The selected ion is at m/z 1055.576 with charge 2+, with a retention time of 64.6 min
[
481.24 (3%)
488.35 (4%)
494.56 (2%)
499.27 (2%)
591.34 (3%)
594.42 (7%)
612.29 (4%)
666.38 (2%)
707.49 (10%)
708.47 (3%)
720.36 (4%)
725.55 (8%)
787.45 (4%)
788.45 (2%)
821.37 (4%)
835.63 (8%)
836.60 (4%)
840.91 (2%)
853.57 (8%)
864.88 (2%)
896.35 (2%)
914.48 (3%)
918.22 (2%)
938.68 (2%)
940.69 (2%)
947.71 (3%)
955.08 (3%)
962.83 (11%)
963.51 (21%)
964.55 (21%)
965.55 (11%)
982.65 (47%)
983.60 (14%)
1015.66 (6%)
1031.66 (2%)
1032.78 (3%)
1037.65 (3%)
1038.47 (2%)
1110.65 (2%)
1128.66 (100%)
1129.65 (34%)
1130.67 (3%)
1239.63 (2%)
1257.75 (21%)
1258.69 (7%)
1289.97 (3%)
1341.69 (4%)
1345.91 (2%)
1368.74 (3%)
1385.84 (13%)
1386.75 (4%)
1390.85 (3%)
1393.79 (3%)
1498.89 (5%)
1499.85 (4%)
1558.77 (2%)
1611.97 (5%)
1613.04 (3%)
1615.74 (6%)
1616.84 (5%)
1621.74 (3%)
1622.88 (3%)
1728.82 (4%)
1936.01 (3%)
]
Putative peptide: GATVGILLQEPPLTEDTTVR
Probability correct: 99%
Competing matches: -
Formula: C92H156N24O32
Theoretical neutral mass: 2109.1317 Da
Source protein: Energy-dependent translational throttle protein EttA (ettA, U1F9B2)
Neutral mass: 2109.137 Da
Identified fragments: {"591.34": "y5", "720.36": "y6", "821.37": "y7", "1031.66": "y9", "1128.66": "y10", "1257.75": "y11", "1385.84": "y12", "1498.89": "y13", "1611.97": "y14", "499.27": "b6", "725.55": "b8", "853.57": "b9", "982.65": "b10", "1289.97": "b13", "1390.85": "b14", "1936.01": "b19", "1110.65": "y10-18", "1239.63": "y11-18", "1368.74": "y12-17", "594.42": "b7-18", "707.49": "b8-18", "835.63": "b9-18", "708.47": "b8-18 13C", "983.60": "b10 13C", "1129.65": "y10 13C", "1258.69": "y11 13C", "1386.75": "y12 13C", "1499.85": "y13 13C", "1613.04": "y14 13C"}

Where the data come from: Sample from Cutibacterium granulosum DSM 20700. Proteins were cut into peptides with trypsin. Instrument = Orbitrap Fusion Lumos; fragmentation = CID. Expect fragment mass errors of up to 0.5 m/z.